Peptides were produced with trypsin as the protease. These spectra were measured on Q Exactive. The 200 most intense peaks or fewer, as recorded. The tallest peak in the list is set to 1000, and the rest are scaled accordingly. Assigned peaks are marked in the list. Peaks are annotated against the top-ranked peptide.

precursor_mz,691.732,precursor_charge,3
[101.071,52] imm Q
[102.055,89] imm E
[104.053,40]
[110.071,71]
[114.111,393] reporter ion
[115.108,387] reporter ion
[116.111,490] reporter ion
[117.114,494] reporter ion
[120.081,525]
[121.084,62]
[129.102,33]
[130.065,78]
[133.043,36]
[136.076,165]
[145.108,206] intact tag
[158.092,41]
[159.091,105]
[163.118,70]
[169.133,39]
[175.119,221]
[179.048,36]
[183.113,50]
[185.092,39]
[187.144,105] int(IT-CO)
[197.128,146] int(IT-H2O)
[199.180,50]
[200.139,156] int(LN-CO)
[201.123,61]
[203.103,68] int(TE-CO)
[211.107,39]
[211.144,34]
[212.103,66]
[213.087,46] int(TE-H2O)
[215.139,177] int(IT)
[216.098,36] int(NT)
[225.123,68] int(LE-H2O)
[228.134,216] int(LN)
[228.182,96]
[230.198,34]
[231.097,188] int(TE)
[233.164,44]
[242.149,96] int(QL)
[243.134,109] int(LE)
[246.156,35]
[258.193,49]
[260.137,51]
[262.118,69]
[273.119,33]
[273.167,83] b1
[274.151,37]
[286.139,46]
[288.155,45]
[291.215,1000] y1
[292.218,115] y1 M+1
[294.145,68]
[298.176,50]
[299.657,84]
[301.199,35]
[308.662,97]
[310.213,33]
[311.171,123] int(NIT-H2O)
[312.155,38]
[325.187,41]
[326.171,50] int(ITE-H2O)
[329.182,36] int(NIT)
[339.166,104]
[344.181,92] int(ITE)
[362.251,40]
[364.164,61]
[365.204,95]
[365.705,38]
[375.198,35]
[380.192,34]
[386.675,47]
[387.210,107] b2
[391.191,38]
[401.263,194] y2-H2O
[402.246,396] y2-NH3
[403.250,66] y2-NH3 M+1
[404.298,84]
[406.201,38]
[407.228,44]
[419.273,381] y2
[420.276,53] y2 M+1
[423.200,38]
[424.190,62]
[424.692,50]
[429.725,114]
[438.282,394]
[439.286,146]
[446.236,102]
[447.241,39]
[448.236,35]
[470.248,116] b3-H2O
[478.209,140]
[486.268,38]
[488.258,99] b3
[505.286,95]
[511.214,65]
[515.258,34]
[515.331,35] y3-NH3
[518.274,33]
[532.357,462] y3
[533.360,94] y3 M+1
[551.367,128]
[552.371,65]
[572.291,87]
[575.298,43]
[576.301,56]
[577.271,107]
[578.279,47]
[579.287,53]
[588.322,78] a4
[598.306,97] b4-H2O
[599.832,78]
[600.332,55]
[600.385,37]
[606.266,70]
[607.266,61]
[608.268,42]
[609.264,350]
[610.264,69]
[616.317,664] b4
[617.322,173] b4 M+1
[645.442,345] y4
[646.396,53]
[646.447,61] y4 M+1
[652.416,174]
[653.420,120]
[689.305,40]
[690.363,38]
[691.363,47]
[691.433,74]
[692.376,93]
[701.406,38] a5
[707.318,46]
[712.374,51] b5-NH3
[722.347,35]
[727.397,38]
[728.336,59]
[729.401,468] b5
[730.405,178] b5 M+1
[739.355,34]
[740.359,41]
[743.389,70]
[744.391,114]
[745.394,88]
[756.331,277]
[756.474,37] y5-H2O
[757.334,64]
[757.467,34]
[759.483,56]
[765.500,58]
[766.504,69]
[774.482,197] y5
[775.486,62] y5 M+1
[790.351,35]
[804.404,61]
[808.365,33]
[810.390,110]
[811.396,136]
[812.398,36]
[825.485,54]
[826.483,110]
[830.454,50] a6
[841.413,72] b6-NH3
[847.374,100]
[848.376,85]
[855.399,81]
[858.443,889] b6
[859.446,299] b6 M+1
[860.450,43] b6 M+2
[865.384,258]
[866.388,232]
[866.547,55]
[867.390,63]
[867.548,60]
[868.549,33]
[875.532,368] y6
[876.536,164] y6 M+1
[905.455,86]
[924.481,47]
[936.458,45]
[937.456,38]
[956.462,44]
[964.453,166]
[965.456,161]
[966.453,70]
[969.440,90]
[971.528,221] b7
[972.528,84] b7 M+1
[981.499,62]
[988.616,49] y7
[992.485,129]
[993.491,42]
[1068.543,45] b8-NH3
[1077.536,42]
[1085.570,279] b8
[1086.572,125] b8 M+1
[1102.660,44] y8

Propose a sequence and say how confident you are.
[iTRAQ4plex]-QNTQLELNITELLQK[iTRAQ4plex] 99%